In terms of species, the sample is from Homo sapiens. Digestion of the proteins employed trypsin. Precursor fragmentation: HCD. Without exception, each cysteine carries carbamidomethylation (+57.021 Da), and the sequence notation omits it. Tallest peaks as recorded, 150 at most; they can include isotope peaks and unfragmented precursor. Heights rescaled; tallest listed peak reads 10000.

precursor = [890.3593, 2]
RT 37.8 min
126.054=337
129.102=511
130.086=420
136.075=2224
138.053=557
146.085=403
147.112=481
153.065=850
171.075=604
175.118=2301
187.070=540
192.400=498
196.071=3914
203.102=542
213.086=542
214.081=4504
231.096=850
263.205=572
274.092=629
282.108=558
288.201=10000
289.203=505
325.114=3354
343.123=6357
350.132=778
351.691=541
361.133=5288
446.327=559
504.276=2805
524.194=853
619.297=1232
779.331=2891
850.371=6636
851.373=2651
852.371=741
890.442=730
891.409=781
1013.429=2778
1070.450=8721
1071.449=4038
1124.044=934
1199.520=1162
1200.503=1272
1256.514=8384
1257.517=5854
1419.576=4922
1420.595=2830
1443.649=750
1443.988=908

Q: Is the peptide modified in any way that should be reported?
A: Affirmative: carbamylation on the N-terminus.

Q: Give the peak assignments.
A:
175.118 y1
288.201 y2
504.276 y4
619.297 y5
779.331 y6
850.371 y7
1013.429 y8
1070.450 y9
1256.514 y11
1419.576 y12
361.133 b3
524.194 b4
214.081 b2-H2O
343.123 b3-H2O
187.070 int. GE
203.102 int. TE-CO
213.086 int. TE-H2O
231.096 int. TE
350.132 int. EYG
136.075 imm Y
289.203 y2 isotope
851.373 y7 isotope
852.371 y7 2nd isotope
1071.449 y9 isotope
1257.517 y11 isotope

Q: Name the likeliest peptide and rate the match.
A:
1. [Carbamyl]-STEYGEGYACDTDLR (99%)

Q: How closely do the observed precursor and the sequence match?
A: The deviation from the calculated m/z of 890.3600 is -0.7 ppm.